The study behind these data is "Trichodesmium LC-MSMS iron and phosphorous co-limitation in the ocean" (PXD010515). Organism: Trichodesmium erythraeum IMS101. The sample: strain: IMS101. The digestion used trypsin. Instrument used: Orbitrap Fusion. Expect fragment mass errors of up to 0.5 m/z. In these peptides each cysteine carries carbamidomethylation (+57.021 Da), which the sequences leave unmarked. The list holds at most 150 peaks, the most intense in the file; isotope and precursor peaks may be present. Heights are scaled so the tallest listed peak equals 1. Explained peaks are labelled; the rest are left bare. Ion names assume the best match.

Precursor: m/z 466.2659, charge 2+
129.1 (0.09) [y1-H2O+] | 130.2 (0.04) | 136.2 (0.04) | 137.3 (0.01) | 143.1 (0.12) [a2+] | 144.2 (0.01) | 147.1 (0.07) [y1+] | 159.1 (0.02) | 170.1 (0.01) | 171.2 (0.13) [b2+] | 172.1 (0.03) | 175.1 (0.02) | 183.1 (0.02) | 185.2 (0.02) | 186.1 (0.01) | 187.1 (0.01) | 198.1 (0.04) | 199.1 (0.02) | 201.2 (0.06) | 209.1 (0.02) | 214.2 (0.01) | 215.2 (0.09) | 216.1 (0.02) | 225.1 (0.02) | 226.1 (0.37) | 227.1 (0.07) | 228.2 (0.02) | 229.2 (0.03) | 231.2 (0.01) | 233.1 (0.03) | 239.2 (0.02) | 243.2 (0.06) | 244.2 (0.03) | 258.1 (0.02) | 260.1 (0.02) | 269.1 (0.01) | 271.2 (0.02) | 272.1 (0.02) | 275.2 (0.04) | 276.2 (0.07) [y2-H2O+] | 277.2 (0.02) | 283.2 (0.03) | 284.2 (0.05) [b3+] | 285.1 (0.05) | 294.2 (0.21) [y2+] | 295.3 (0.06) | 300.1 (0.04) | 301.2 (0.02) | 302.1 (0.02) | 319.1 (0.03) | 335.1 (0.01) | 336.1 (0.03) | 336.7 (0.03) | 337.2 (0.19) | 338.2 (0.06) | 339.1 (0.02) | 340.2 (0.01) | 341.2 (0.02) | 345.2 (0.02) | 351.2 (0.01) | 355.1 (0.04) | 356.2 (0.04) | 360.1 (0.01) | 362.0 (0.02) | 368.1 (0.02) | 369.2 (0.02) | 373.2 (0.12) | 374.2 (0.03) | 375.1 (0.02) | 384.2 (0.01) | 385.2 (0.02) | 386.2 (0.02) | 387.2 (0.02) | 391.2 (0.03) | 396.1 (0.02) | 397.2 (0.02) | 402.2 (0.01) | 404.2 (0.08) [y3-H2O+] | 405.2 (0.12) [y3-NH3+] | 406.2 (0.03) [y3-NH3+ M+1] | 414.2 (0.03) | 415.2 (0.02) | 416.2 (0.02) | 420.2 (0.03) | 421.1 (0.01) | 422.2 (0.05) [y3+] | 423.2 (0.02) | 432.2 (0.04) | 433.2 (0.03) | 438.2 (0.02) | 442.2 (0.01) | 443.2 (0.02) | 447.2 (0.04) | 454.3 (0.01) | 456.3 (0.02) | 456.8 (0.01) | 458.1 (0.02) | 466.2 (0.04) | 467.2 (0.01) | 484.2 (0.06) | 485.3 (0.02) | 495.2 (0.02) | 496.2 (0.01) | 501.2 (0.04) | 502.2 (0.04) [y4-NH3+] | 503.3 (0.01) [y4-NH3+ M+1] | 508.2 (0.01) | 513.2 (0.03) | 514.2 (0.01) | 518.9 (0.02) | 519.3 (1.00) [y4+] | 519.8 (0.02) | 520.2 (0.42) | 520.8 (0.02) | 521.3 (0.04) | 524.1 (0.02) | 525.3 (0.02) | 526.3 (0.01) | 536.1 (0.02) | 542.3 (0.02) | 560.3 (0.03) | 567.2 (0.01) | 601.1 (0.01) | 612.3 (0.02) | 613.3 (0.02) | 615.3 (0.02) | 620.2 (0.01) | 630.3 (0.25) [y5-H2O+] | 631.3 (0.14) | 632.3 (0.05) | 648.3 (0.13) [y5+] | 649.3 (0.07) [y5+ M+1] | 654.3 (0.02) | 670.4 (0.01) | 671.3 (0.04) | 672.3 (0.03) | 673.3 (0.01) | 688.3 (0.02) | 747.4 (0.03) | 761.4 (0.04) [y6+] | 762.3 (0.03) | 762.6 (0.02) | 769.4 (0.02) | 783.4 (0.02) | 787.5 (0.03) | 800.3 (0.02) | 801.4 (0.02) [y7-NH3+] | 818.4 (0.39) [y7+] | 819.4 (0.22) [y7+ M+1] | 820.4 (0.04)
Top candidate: LGIEPQFK - 99%
Chemical formula: C44H70N10O12
Calculated monoisotopic mass: 930.5175 Da
Precursor error: -0.2 ppm
Bond coverage: 7 of 7
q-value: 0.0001
Source protein: Acetylglutamate kinase (argB, Q116Q9)
Location: 83-90
Organism: Trichodesmium erythraeum
Measured neutral mass: 930.517 Da
Residues the ladder does not order: none